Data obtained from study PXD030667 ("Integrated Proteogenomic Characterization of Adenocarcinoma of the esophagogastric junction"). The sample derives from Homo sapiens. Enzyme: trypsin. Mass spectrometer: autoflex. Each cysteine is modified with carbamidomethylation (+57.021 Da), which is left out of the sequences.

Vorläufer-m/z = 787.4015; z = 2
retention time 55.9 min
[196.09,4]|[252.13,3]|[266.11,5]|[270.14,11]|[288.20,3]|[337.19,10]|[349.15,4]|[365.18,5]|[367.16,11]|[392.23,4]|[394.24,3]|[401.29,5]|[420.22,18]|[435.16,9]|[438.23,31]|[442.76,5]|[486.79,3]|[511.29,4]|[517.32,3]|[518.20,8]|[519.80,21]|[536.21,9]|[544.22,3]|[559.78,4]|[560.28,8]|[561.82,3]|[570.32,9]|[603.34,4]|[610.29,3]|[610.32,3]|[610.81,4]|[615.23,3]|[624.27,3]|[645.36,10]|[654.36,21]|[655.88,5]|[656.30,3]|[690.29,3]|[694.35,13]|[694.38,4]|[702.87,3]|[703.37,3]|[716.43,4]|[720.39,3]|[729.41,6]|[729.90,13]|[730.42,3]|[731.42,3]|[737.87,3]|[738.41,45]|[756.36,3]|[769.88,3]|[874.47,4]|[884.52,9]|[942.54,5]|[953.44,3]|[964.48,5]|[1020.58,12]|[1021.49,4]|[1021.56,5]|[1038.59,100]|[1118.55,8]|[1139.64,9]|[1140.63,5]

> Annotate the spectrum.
[(1038.59, "y10"), (738.41, "precursor-H3PO4++"), (438.23, "b5-H3PO4"), (519.80, "y10++"), (654.36, "y13++"), (1020.58, "y10-H2O"), (270.14, "internal PAT"), (645.36, "y13-H2O++"), (337.19, "b4-H3PO4"), (570.32, "y11++"), (536.21, "b5"), (1139.64, "y11"), (435.16, "b4"), (884.52, "y8"), (518.20, "b5-H2O"), (401.29, "y3"), (442.76, "y8++"), (1021.56, "y10-NH3"), (603.34, "y5"), (511.29, "y10-NH3++"), (716.43, "y6"), (561.82, "y11-NH3++"), (737.87, "y14++"), (690.29, "b7"), (953.44, "b10-H2O"), (288.20, "y2"), (252.13, "internal PGP")]

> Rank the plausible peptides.
VS[Phospho]PATPGPALSDILR
Chance of being right: 99%

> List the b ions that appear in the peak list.
b4, b5 and b7.

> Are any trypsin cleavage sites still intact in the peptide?
Missed sites: 0.

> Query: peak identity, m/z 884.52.
The m/z 884.52 peak is y8, meaning the last 8 residues (PALSDILR), charge 1+.